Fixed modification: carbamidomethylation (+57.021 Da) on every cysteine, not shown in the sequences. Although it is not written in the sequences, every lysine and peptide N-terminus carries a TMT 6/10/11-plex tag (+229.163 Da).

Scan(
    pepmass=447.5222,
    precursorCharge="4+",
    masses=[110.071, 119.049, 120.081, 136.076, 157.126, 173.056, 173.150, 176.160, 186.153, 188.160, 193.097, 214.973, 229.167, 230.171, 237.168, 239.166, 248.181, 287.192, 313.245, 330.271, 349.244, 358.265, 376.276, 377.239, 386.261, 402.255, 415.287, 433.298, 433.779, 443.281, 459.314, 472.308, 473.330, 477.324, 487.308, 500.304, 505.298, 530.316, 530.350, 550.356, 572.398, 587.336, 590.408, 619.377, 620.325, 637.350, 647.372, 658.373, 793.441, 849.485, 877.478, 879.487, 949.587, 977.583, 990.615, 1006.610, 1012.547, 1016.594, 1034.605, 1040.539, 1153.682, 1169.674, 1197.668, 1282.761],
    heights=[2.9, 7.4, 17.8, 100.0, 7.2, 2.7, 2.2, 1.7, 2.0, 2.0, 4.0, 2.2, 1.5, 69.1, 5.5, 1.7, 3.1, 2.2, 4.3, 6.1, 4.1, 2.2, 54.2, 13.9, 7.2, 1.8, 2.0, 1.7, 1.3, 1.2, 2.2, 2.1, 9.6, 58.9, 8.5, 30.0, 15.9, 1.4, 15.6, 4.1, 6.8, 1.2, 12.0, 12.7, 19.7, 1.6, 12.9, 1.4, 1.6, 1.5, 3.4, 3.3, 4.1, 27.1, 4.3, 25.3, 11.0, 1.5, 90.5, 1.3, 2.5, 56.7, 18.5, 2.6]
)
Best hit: FAGDKGYLTK (0.99)
PTMs: only the fixed ones
Theoretical neutral mass: 1786.0598 Da
Mass error: -0.0 ppm
Matched intensity: 77%
Backbone bonds with an ion: 8 of 9
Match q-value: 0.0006
Protein: Protein S100-A10 (S100A10, P60903)
Protein positions: 19-28
Organism: Homo sapiens
Matched peaks: 376.276 y1; 477.324 y2; 239.166 y2 2+; 590.408 y3; 377.239 b1; 505.298 b3; 620.325 b4; 977.583 b5; 1034.605 b6; 1197.668 b7; 358.265 y1-H2O; 459.314 y2-H2O; 572.398 y3-H2O; 287.192 y3-NH3 2+; 1016.594 b6-H2O; 647.372 b8-NH3 2+; 349.244 a1; 949.587 a5; 1006.610 a6; 1169.674 a7; 173.056 int(GD); 415.287 int(KG); 530.316 int(GDK); 587.336 int(GDKG); 120.081 immonium F; 136.076 immonium Y; 230.171 tag ion

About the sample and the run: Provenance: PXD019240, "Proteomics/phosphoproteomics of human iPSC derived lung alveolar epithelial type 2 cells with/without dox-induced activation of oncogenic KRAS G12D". The analysed material came from Homo sapiens. Sample details: strain: iPSC line with NKX2-1 GFP and SFTPC tdTomato reporters; material: iPSC-derived alveolar epithelial type 2 cells; genotype: doxycycline-inducible KRAS G12D in AAVS1; extract: whole proteome; tmt mix: doxycycline vs vehicle. The protease here was trypsin. Tandem mass spectra were obtained on Q Exactive HF-X. Note that fragments of known charge are reported as if singly charged.